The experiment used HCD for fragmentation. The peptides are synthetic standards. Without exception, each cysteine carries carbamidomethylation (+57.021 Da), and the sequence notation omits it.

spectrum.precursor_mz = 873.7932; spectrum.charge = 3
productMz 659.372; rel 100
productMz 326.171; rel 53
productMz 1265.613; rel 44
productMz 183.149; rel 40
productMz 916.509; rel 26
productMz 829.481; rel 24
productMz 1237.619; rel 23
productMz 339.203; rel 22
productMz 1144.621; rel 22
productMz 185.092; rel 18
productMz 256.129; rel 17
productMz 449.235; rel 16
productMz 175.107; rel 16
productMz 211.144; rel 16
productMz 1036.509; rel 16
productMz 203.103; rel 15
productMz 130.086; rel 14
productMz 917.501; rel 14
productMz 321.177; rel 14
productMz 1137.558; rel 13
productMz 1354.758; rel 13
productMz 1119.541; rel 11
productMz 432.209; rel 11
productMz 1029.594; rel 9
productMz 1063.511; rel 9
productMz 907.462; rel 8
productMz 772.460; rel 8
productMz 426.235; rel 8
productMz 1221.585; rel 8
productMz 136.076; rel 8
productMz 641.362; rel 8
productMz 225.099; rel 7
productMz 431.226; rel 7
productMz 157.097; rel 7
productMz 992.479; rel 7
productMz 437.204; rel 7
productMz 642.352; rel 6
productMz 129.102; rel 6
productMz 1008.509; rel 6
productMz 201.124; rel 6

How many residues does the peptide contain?
Length: 24 residues.

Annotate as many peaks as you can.
321.177 -> y3 +SSK, 449.235 -> y4 +Q, 659.372 -> y6 +PL, 772.460 -> y7 +L, 829.481 -> y8 +G, 916.509 -> y9 +S, 1029.594 -> y10 +L, 1144.621 -> y11 +D, 1354.758 -> y13 +PI, 203.103 -> b2 +TT, 437.204 -> b4 +AY, 907.462 -> b8, 1036.509 -> b9 +E, 1137.558 -> b10 +T, 1265.613 -> b11 +Q, 129.102 -> y1-H2O, 130.086 -> y1-NH3, 431.226 -> y4-H2O, 432.209 -> y4-NH3, 641.362 -> y6-H2O, 642.352 -> y6-NH3, 185.092 -> b2-H2O, 256.129 -> b3-H2O, 1119.541 -> b10-H2O, 175.107 -> a2, 1008.509 -> a9, 1237.619 -> a11, 183.149 -> internal PI-CO, 201.124 -> internal LS, 211.144 -> internal PI, 326.171 -> internal PID, 339.203 -> internal QPI, 426.235 -> internal PLQS, 136.076 -> imm. Y

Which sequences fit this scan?
1. TTAYSRLNETQPIDLSGLPLQSSK (confidence 99%)

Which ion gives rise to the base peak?
m/z 659.372 is y6: the last 6 residues (PLQSSK), charge 1+.